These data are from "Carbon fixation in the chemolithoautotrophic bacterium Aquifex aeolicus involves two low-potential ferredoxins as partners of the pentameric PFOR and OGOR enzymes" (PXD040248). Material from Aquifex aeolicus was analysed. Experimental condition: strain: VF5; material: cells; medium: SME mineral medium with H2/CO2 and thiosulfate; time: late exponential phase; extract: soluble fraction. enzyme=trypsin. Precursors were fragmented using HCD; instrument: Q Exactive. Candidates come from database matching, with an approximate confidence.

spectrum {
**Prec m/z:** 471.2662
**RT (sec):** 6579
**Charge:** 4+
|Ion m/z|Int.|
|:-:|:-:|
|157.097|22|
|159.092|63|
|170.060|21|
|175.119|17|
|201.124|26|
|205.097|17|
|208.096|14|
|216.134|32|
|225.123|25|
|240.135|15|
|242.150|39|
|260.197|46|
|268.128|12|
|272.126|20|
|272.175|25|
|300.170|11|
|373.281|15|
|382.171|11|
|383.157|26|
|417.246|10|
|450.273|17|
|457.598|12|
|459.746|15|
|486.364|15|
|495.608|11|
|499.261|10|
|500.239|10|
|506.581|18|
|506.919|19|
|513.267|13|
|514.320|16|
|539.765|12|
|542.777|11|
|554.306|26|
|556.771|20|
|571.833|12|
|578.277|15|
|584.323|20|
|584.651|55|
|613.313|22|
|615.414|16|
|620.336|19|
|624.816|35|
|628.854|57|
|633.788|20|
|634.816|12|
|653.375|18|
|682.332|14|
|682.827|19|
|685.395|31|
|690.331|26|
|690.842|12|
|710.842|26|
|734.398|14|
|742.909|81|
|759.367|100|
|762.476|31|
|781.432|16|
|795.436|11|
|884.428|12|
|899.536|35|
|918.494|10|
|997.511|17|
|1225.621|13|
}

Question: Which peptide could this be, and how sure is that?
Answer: LQGVDINDKHFEIIIK
P(correct): 99%

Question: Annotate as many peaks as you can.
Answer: 225.12 = b2-NH3; 242.15 = b2; 260.20 = y2; 272.13 = internal GVD; 373.28 = y3; 450.27 = y7++; 486.36 = y4; 495.61 = y12+++; 513.27 = b5; 514.32 = y8++; 571.83 = y9++; 615.41 = y5; 620.34 = y10-NH3++; 628.85 = y10++; 685.40 = y11++; 690.33 = b12-NH3++; 734.40 = y12-NH3++; 742.91 = y12++; 762.48 = y6; 899.54 = y7

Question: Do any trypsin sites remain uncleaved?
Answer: n = 1; after K9.

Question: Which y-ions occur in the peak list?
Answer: y2, y3, y4, y5, y6, y7, y8, y9, y10, y11 and y12.

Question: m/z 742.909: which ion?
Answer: m/z 742.909 is identified as y12++, representing the last 12 residues (DINDKHFEIIIK), charge 2+.

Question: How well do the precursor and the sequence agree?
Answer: Referenced to the computed m/z of 471.2663, the error is -0.2 ppm.